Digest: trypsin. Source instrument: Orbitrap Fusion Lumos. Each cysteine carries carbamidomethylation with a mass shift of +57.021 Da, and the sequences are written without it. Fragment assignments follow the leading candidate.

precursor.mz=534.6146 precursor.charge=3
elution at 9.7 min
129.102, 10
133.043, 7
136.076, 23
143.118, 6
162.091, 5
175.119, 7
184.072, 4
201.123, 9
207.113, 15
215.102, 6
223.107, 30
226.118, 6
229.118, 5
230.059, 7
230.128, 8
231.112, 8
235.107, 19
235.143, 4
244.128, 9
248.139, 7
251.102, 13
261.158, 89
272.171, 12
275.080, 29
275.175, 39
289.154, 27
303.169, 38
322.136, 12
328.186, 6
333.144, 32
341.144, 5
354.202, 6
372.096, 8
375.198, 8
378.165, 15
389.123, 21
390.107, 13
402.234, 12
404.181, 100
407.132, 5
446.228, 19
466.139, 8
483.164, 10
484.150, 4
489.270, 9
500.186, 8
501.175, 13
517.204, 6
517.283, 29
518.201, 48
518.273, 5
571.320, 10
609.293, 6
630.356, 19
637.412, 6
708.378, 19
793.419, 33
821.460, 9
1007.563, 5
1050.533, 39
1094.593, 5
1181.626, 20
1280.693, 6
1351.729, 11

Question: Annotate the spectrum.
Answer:
m/z 175.12: y1+
m/z 272.17: y2+
m/z 571.32: y5+
m/z 708.38: y6+
m/z 821.46: y7+
m/z 1007.56: y9+
m/z 1094.59: y10+
m/z 1181.63: y11+
m/z 1280.69: y12+
m/z 1351.73: y13+
m/z 251.10: b2+
m/z 322.14: b3+
m/z 223.11: a2+
m/z 136.08: immonium Y

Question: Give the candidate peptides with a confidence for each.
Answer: SYAVSSSVLHGIEPR (very strong, 99%)